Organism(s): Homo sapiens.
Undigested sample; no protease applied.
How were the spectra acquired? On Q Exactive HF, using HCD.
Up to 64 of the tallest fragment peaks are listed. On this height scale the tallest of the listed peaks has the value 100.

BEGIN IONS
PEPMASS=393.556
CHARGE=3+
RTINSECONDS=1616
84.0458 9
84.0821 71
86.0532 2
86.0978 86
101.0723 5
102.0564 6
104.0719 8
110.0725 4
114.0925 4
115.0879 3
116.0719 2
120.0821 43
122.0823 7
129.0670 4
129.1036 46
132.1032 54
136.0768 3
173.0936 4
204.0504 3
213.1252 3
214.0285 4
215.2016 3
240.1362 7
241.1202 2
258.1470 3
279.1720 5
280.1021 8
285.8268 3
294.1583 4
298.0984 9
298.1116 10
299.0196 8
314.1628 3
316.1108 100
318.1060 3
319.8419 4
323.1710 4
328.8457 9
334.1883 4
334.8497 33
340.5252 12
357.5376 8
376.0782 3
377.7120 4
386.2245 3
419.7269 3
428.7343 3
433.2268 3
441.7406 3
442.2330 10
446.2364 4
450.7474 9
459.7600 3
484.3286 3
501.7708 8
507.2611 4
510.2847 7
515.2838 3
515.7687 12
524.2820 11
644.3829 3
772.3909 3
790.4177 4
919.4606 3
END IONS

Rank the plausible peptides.
1. KEKEKQEFL, high, 99%

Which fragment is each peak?
immonium E-H2O at 84.0458 | immonium K-NH3 at 84.0821 | immonium L/I at 86.0978 | immonium Q at 101.0723 | immonium E at 102.0564 | y1-H2O at 114.0925 | immonium F at 120.0821 | y1 at 132.1032 | b2-H2O at 240.1362 | b2-NH3 at 241.1202 | b2 at 258.1470 | y2 at 279.1720 | b6-NH3^2 at 377.7120 | b6^2 at 386.2245 | b7-H2O^2 at 441.7406 | b7-NH3^2 at 442.2330 | b7^2 at 450.7474 | b4 at 515.2838 | b8-NH3^2 at 515.7687 | b8^2 at 524.2820

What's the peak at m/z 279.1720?
m/z 279.1720 = y2; the last 2 residues (FL), charge 1+.

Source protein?
WD repeat domain phosphoinositide-interacting protein 3 (WDR45B, Q5MNZ6), residues 42 to 50.

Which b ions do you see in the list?
b2, b4, b6, b7 and b8.

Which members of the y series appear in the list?
y1 and y2.